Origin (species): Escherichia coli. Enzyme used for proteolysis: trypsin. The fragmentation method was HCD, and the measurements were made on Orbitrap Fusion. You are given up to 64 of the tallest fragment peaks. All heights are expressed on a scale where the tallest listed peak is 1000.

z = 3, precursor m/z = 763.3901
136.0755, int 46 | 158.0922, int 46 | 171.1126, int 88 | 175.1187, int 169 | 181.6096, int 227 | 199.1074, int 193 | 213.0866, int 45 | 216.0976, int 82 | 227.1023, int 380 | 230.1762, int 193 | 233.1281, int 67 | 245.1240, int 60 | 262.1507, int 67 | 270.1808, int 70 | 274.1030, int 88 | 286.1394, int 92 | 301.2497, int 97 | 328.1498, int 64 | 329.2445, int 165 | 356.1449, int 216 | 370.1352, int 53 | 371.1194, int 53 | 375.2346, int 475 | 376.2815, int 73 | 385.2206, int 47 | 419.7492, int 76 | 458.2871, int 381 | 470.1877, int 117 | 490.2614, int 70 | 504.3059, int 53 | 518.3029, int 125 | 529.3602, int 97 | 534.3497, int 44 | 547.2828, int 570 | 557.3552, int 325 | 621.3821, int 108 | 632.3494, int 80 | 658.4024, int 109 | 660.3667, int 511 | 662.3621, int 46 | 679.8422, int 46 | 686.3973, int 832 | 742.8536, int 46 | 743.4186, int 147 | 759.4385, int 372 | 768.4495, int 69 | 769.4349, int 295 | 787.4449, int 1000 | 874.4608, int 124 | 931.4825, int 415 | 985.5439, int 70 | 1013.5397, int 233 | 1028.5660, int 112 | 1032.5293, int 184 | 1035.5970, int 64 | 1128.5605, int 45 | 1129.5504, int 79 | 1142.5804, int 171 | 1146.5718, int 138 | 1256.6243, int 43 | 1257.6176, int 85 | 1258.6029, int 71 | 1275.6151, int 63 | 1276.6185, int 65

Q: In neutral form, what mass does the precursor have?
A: The m/z less the proton mass (1.00728), all multiplied by 3, is 2287.148 Da.

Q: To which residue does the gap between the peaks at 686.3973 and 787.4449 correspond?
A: Measured gap 101.0476 versus residue mass 101.0477: a match to threonine (T).

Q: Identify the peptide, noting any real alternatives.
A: [TMT6plex]-VEVETPEENTGDVIGDLSR (confidence 0.99)

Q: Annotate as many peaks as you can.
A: y1-NH3+ = 158.0922; int(IG) = 171.1126; y1+ = 175.1187; int(TP) = 199.1074; int(NT) = 216.0976; int(PE) = 227.1023; y2-NH3+ = 245.1240; y2+ = 262.1507; int(VIG) = 270.1808; int(TGD) = 274.1030; int(IGD) = 286.1394; int(ETP) = 328.1498; int(PEE) = 356.1449; y3+ = 375.2346; int(PEEN) = 470.1877; y4+ = 490.2614; a3+ = 529.3602; y5+ = 547.2828; b3+ = 557.3552; y6+ = 660.3667; b4+ = 686.3973; y14-NH3++ = 742.8536; y7+ = 759.4385; b5-H2O+ = 769.4349; b5+ = 787.4449; y8+ = 874.4608; y9+ = 931.4825; a7+ = 985.5439; b7+ = 1013.5397; y10+ = 1032.5293; y11-H2O+ = 1128.5605; y11-NH3+ = 1129.5504; b8+ = 1142.5804; y11+ = 1146.5718; b9+ = 1256.6243; y12-H2O+ = 1257.6176; y12-NH3+ = 1258.6029; y12+ = 1275.6151; y12+ iso1 = 1276.6185

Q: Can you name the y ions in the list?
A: y1, y2, y3, y4, y5, y6, y7, y8, y9, y10, y11 and y12.

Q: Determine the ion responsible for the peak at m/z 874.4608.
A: It is y8+ at m/z 874.4608: the last 8 residues (DVIGDLSR), charge 1+.

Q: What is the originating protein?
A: Elongation factor G (fusA, P0A6N0), residues 619 to 637.